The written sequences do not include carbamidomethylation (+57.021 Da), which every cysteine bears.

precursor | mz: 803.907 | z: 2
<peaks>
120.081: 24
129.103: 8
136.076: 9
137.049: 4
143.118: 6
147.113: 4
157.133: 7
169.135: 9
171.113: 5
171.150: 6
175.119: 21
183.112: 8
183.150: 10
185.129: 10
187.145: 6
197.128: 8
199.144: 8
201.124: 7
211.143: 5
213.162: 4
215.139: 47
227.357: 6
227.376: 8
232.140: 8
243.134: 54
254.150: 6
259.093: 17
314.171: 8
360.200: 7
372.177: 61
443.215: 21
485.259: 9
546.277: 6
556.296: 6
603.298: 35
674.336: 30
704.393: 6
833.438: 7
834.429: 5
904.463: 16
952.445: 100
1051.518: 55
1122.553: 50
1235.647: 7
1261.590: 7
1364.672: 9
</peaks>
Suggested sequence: LEELAVFMAGWQGR
Confidence: 99%
Elemental formula: C73H111N19O20S
Matched intensity: 79%
Bond coverage: 11 of 13
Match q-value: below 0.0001
Protein match: Nicotinate-nucleotide--dimethylbenzimidazole phosphoribosyltransferase (cobT, A1B2C3)
Organism: Paracoccus denitrificans
Order not shown by the fragments: L1-E2, F7-M8
Assigned peaks:
mz,ion
120.081,imm. F
143.118,int(AV-CO)
157.133,int(LA-CO)
171.113,int(AV)
175.119,y1+
185.129,int(LA)
215.139,a2+
232.140,y2+
243.134,b2+
259.093,int(EE)
314.171,int(ELA)
360.200,y3+
372.177,b3+
443.215,int(EELA)
485.259,b4+
546.277,y4+
556.296,b5+
603.298,y5+
674.336,y6+
952.445,y8+
1051.518,y9+
1122.553,y10+
1235.647,y11+
1364.672,y12+

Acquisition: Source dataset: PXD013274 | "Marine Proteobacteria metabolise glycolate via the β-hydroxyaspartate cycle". The sample originates from Paracoccus denitrificans PD1222. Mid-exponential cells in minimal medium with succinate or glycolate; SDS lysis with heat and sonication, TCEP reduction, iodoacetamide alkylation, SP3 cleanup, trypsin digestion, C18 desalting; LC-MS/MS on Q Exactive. Sample conditions: strain: PD1222; material: cells; time: mid-exponential phase; extract: SDS lysate, tryptic peptides (SP3). Digestion was done with trypsin. Measurements were performed with Q Exactive as the instrument.